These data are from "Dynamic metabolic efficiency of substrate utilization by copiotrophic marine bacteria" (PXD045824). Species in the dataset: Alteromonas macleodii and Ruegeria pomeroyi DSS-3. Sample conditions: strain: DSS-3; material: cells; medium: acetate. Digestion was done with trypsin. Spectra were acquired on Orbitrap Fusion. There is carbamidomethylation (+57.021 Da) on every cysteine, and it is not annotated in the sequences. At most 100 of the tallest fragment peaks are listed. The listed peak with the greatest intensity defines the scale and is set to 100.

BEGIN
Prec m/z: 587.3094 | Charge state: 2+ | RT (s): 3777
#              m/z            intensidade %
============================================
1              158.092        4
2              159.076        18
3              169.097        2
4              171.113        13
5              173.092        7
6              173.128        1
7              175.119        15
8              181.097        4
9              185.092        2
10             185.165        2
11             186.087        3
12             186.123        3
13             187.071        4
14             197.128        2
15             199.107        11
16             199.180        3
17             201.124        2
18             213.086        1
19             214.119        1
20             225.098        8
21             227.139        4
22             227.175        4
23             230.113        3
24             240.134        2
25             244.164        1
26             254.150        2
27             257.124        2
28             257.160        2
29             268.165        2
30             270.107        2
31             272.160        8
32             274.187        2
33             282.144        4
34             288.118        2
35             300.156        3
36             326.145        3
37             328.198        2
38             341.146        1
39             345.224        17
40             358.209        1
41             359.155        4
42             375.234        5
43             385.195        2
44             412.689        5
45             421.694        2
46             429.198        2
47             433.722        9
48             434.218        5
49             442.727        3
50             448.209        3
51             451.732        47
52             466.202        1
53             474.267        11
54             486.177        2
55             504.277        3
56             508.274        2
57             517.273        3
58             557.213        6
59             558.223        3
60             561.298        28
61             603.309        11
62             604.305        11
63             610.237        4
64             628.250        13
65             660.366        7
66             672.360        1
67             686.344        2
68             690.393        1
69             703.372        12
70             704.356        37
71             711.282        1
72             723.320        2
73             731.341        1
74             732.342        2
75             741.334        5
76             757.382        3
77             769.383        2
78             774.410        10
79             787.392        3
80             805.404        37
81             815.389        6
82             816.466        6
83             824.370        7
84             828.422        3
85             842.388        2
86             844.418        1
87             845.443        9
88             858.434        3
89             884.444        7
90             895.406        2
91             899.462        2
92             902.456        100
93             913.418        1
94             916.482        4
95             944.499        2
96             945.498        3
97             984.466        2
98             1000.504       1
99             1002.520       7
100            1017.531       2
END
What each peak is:
175.119	y1
345.224	y3
474.267	y4
603.309	y5
704.356	y6
805.404	y7
902.456	y8
451.732	y8 2+
508.274	y9 2+
159.076	b2
272.160	b3
158.092	y1-NH3
328.198	y3-NH3
686.344	y6-H2O
787.392	y7-H2O
884.444	y8-H2O
442.727	y8-H2O 2+
254.150	b3-H2O
244.164	a3
171.113	GL internal
181.097	PT-H2O internal
187.071	EG internal
199.107	PT internal
268.165	GLP internal
282.144	PTT-H2O internal
300.156	PTT internal
429.198	PTTE internal
First choice: TGLPTTEEGLR
Probability: 99%
Close rivals: n/a
Molecular formula: C49H84N14O19; Error: +0.5 ppm; Matched intensity: 57%; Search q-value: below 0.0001; Protein match: Carbamoyl phosphate synthase large chain (carB, Q5LUX9); Protein positions: 501-511; Taxon: Ruegeria pomeroyi